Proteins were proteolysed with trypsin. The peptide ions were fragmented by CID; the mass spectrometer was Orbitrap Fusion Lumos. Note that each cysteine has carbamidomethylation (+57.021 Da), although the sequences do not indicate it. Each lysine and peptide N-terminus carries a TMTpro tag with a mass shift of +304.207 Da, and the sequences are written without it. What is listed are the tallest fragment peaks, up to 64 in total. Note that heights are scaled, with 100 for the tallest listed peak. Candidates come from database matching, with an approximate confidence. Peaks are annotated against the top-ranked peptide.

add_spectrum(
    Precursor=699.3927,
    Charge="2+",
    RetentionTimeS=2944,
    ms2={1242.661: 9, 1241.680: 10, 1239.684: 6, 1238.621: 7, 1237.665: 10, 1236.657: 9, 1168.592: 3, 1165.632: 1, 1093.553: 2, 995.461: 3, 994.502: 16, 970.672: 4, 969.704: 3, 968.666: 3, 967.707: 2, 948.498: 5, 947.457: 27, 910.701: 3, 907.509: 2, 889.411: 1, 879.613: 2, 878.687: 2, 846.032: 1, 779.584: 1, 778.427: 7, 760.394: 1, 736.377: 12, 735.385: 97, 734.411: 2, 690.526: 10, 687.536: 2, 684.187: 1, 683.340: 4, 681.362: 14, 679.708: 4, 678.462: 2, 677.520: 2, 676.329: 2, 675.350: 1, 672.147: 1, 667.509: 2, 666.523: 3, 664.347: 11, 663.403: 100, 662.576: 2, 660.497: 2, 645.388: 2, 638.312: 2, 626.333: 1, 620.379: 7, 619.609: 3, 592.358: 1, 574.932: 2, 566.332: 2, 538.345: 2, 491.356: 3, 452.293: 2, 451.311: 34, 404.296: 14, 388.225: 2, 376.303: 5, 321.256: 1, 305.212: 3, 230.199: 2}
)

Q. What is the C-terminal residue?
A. That is lysine (K).

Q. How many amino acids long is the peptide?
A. It contains 7 residues.

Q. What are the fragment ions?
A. y1 = 451.311; y2 = 566.332; y3 = 663.403; y4 = 778.427; y6 = 994.502; b1 = 404.296; b3 = 620.379; b4 = 735.385; b6 = 947.457; y3-H2O = 645.388; y4-H2O = 760.394; a3 = 592.358; whole tag = 305.212; b4 13C = 736.377

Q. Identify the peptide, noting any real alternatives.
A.
1) VSEDPDK (prob. 0.98)

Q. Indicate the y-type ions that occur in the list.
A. y1, y2, y3, y4 and y6.

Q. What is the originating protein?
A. HIG1 domain family, member 1B (Predicted), isoform CRA_a (Higd1b, A6HJM9), residues 92 to 98.

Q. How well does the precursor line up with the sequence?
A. With a calculated m/z of 699.3920, the error comes to +1.0 ppm.